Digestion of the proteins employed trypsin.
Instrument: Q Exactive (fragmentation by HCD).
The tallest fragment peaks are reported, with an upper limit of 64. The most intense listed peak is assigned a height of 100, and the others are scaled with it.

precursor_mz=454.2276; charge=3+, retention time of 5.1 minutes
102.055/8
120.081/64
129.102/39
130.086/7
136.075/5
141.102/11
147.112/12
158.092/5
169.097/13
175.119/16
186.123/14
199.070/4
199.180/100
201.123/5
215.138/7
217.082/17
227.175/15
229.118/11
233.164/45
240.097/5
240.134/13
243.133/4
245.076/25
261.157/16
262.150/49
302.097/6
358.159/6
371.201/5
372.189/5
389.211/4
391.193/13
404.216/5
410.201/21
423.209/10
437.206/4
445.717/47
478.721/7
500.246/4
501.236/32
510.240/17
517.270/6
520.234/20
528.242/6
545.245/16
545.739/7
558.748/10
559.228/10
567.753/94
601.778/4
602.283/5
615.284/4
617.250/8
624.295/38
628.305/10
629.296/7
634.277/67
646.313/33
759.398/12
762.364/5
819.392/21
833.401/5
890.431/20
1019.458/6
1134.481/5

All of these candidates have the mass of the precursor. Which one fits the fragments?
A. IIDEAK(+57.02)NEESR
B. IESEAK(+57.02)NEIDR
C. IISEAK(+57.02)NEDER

Result: A, IIDEAK(+57.02)NEESR. Matching b and y ions: 13 for A, 4 for B and 5 for C.

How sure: 0.90
Marked peaks: 102.055 [Imm-E], 158.092 [y1-NH3], 175.119 [y1], 199.070 [internal ES-H2O], 199.180 [a2], 201.123 [internal ID-CO], 217.082 [internal ES], 227.175 [b2], 229.118 [internal ID], 245.076 [internal DE], 262.150 [y2], 358.159 [internal IDE], 371.201 [internal AK(+57.02)N], 391.193 [y3], 410.201 [y6++], 437.206 [y7-NH3++], 445.717 [y7++], 500.246 [internal EAK(+57.02)N], 501.236 [y8-H2O++], 510.240 [y8++], 520.234 [y4], 558.748 [y9-H2O++], 567.753 [y9++], 615.284 [y10-H2O++], 617.250 [y5-NH3], 624.295 [y10++], 634.277 [y5], 819.392 [y6], 890.431 [y7]